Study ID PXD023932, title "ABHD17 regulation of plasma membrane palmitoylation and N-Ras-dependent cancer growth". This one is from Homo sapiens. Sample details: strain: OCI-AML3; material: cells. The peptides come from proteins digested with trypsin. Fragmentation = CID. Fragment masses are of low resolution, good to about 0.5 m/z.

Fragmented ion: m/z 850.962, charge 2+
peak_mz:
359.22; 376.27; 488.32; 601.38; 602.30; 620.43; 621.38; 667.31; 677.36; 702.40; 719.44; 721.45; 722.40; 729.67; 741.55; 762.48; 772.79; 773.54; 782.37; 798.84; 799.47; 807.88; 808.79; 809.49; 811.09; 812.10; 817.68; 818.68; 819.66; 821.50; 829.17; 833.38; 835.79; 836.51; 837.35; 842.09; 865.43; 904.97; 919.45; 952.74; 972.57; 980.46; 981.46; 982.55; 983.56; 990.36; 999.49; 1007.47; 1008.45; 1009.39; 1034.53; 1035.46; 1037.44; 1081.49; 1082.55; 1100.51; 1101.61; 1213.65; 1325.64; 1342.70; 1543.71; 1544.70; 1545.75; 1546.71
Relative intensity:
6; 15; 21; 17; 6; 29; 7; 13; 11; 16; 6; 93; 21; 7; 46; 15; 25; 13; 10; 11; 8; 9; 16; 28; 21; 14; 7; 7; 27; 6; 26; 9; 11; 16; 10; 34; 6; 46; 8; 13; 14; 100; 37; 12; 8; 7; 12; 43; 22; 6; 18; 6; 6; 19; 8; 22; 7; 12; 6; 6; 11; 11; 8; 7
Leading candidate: [TMT6plex]-EEITYDTPFK[TMT6plex]
ID confidence: almost certain, 99%
Modified residues: a TMT 6/10/11-plex tag on the N-terminus and a TMT 6/10/11-plex tag on K10
Formula: C73[13C]8H123N13[15N]2O24
Monoisotopic mass: 1699.9074 Da
Bonds covered: 8 of 9
Taxon: Homo sapiens
Fragment ions: y1 +K[TMT6plex] 376.27, y3 +PF 620.43, y4 +T 721.45, y5 +D 836.51, y6 +Y 999.49, y7 +T 1100.51, y8 +I 1213.65, y9 +E 1342.70, b2 +[TMT6plex]-EE 488.32, b3 +I 601.38, b4 +T 702.40, b5 +Y 865.43, b6 +D 980.46, b7 +T 1081.49, b9 +PF 1325.64, p-H2O^2 842.09, y3 isotope 621.38, y4 isotope 722.40, y5 isotope 837.35, b6 isotope 981.46, y7 isotope 1101.61